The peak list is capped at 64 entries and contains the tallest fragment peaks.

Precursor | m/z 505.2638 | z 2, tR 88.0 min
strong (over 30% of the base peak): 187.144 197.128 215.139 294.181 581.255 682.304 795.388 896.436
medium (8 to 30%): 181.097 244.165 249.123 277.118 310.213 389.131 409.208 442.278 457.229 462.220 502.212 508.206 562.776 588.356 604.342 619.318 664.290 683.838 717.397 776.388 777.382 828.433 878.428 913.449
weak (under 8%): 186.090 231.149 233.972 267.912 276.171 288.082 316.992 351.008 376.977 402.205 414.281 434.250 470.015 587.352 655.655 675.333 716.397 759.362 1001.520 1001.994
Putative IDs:
* ITLTGDDFK: 0.99
Modifications: none | Monoisotopic mass: 1008.5128 Da | Precursor error: +0.3 ppm | Share of listed intensity explained: 62% | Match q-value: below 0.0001 | From protein: DNA gyrase subunit B (gyrB, Q8KAA3) | Observed mass: 1008.513 Da
Ions assigned: {"294.181": "y2", "409.208": "y3", "581.255": "y5", "682.304": "y6", "795.388": "y7", "896.436": "y8", "215.139": "b2", "276.171": "y2-H2O", "664.290": "y6-H2O", "777.382": "y7-H2O", "878.428": "y8-H2O", "197.128": "b2-H2O", "310.213": "b3-H2O", "187.144": "a2", "288.082": "internal-GDD", "389.131": "internal-TGDD"}

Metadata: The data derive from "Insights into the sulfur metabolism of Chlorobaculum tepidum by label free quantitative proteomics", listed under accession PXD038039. Organism of origin: Chlorobaculum tepidum TLS. Conditions of this sample: material: whole cell lysate; time: 40 hours post incubation. Protease: trypsin. Fragmented by HCD.